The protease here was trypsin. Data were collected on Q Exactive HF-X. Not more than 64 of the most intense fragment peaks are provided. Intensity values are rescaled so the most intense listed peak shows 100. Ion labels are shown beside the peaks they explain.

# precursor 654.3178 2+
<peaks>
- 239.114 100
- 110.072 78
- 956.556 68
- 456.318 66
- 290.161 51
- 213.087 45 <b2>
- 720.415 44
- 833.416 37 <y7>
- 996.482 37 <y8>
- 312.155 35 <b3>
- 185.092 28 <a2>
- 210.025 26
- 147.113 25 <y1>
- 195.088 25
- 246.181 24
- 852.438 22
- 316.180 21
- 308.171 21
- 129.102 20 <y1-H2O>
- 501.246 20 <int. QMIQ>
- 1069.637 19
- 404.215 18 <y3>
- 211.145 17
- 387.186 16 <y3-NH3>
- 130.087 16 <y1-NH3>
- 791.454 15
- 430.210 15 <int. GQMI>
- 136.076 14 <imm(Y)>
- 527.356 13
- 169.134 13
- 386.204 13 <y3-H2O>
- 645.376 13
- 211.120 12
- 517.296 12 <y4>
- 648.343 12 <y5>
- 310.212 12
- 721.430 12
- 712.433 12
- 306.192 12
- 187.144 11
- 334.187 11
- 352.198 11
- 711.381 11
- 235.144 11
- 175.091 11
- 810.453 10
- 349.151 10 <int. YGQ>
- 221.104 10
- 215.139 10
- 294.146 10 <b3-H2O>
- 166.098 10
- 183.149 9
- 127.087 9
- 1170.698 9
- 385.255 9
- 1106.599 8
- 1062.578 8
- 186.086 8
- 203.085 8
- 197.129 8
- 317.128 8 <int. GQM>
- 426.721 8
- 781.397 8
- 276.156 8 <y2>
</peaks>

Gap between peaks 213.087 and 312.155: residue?
Taking the difference yields 99.068, in agreement with valine (V), residue mass 99.068.

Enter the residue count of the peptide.
Its length is 11 residues.

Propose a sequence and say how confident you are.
{"DPVYGQMIQEK": "99%"}

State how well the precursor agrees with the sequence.
The error is -1.3 ppm, given a calculated m/z of 654.3186.

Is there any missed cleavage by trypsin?
Zero.

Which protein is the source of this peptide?
Uncharacterized protein (DPMN_042003, A0A9D4D089, Dreissena polymorpha), residues 451 to 461 (other genes whose proteins hold it: 1).